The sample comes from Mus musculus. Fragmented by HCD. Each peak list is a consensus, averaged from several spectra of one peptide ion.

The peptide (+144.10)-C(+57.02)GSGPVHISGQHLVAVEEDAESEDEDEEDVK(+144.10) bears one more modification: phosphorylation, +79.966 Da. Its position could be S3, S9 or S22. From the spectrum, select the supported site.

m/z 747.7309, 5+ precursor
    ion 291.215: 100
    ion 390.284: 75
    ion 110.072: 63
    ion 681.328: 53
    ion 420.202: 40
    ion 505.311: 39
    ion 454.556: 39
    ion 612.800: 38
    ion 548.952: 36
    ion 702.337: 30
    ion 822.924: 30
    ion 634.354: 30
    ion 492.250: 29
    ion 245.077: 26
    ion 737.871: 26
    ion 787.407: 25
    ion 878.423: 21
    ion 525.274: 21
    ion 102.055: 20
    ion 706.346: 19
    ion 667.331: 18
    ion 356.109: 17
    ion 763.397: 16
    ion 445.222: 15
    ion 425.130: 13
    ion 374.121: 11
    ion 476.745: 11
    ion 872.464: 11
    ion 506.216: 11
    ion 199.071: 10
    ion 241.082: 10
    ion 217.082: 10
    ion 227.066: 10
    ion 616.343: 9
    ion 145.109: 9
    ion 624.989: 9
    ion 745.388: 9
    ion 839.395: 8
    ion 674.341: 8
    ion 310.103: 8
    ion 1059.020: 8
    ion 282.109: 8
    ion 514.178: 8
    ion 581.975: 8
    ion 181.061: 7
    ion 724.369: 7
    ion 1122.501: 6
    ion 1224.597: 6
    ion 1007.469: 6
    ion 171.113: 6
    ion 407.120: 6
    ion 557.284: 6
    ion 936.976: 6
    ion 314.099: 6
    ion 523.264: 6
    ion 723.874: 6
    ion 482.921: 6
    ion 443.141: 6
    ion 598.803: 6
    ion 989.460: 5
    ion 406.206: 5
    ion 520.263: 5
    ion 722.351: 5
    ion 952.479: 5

With the modification at S22, the peptide reads (+144.10)-C(+57.02)GSGPVHISGQHLVAVEEDAES(+79.97)EDEDEEDVK(+144.10). Checked against b12^3+ at 454.556, b11^2+ at 612.800 and b12^2+ at 681.328: S22 fits, no fit for S9. The fragment evidence, b7^2+ at 420.202, b12^3+ at 454.556 and b12^2+ at 681.328, agrees with S22 but not with S3.

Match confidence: near certain, 99%
What each peak is:
291.22	y1 +K(+144.10)
390.28	y2 +V
505.31	y3 +D
634.35	y4 +E
763.40	y5 +E
878.42	y6 +D
1007.47	y7 +E
1122.50	y8 +D
506.22	b4
702.34	b6 +PV
839.40	b7 +H
420.20	b7^2+
952.48	b8 +I
476.75	b8^2+
520.26	b9^2+ +S
1224.60	b11 +GQ
612.80	b11^2+
681.33	b12^2+ +H
454.56	b12^3+
737.87	b13^2+ +L
492.25	b13^3+
787.41	b14^2+ +V
525.27	b14^3+
822.92	b15^2+ +A
548.95	b15^3+
872.46	b16^2+ +V
581.98	b16^3+
936.98	b17^2+ +E
624.99	b17^3+
1059.02	b19^2+ +ED
706.35	b19^3+
616.34	y4-H2O
745.39	y5-H2O
989.46	y7-H2O
674.34	a6
171.11	int VA
217.08	int ED-CO
227.07	int ED-H2O
245.08	int ED
356.11	int EED-H2O
374.12	int EED
102.06	E immonium
110.07	H immonium
145.11	tag ion